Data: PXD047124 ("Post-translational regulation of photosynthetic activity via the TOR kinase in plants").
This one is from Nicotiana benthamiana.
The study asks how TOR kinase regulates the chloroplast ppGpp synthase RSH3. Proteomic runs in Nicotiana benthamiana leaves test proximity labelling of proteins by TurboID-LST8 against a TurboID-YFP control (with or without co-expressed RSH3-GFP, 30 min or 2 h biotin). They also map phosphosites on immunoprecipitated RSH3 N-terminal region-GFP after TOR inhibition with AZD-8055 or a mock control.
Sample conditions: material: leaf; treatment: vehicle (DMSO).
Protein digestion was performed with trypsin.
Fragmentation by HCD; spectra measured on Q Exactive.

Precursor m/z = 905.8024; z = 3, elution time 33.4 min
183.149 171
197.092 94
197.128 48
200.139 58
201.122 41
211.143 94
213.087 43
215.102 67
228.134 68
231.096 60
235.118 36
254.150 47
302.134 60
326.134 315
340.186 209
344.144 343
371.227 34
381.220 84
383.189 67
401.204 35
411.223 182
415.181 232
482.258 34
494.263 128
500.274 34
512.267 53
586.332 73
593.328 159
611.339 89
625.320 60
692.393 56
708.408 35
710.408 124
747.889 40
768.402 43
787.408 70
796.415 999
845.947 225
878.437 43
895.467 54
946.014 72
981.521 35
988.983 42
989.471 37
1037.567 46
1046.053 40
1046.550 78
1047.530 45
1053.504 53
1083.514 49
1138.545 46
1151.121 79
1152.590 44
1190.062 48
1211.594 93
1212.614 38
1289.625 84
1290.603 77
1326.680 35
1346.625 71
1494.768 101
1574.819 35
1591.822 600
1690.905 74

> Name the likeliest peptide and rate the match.
[Acetyl]-ATEAPIEATVVPPASAMETVAKQPHK - 0.99

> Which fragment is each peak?
381.220	y3+
708.408	y6+
1037.567	y9+
1326.680	y12+
1494.768	y14+
747.889	y14++
1591.822	y15+
796.415	y15++
1690.905	y16+
845.947	y16++
946.014	y18++
981.521	y19++
1046.053	y20++
1151.121	y22++
215.102	b2+
344.144	b3+
415.181	b4+
625.320	b6+
1574.819	y15-NH3+
787.408	y15-H2O++
197.092	b2-H2O+
326.134	b3-H2O+
183.149	int PI-CO
197.128	int VP
200.139	int AK
201.122	int TV
211.143	int PI
213.087	int TE-H2O
231.096	int TE
235.118	int PH
302.134	int TEA
340.186	int PIE
371.227	int ATVV
401.204	int EATV
411.223	int EAPI
512.267	int PIEAT
611.339	int PIEATV
1046.550	y20++ iso1